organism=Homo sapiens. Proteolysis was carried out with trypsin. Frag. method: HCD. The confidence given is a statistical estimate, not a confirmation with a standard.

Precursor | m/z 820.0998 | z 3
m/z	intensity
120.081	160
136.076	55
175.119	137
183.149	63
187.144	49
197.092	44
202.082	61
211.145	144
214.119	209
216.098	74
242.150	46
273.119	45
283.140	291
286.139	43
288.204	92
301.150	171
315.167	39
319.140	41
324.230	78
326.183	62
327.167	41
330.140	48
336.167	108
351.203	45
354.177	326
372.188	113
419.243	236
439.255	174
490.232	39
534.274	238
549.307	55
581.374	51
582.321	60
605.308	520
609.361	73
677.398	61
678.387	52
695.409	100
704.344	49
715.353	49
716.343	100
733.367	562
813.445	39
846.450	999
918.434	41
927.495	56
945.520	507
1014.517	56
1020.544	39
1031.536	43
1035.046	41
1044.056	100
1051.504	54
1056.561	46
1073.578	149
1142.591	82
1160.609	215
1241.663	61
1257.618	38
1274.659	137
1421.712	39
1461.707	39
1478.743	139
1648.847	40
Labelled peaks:
* 175.119 = y(1)
* 288.204 = y(2)
* 419.243 = y(3)
* 534.274 = y(4)
* 605.308 = y(5)
* 733.367 = y(6)
* 846.450 = y(7)
* 945.520 = y(8)
* 1073.578 = y(9)
* 1160.609 = y(10)
* 1274.659 = y(11)
* 1421.712 = y(12)
* 1478.743 = y(13)
* 1648.847 = y(15)
* 1044.056 = y(19)^2+
* 214.119 = b(2)
* 301.150 = b(3)
* 372.188 = b(4)
* 582.321 = b(6)
* 695.409 = b(7)
* 715.353 = y(6)-18
* 716.343 = y(6)-17
* 1056.561 = y(9)-17
* 1142.591 = y(10)-18
* 1257.618 = y(11)-17
* 1461.707 = y(13)-17
* 1035.046 = y(19)-18^2+
* 197.092 = b(2)-17
* 283.140 = b(3)-18
* 354.177 = b(4)-18
* 677.398 = b(7)-18
* 678.387 = b(7)-17
* 1020.544 = b(11)-17
* 183.149 = internal PL-28
* 202.082 = internal NS
* 211.145 = internal PL
* 216.098 = internal SQ
* 242.150 = internal LQ
* 273.119 = internal NSA
* 286.139 = internal IN(deam)G
* 315.167 = internal SQV
* 319.140 = internal GFN
* 324.230 = internal PLI
* 330.140 = internal NSQ
* 439.255 = internal PLIN(deam)
* 609.361 = internal PLIN(deam)GL
* 120.081 = imm F
Leading candidate: VNSAPLIN(deam)GLGFNSQVLQADMLR
Match probability: 98%
Mods: deamidation on N8 | Elemental formula: C107H176N30O34S | Theoretical neutral mass: 2457.2686 Da | Share of listed intensity explained: 89% | Bonds covered: 19 of 22 | Protein: PABIR family member 1 (PABIR3, Q6P4D5) | Protein positions: 27-49 | Protein's organism: Homo sapiens | Neutral mass: 2457.278 Da | Order not fixed by the main ion series: V1-N2, P5-L6, G9-L10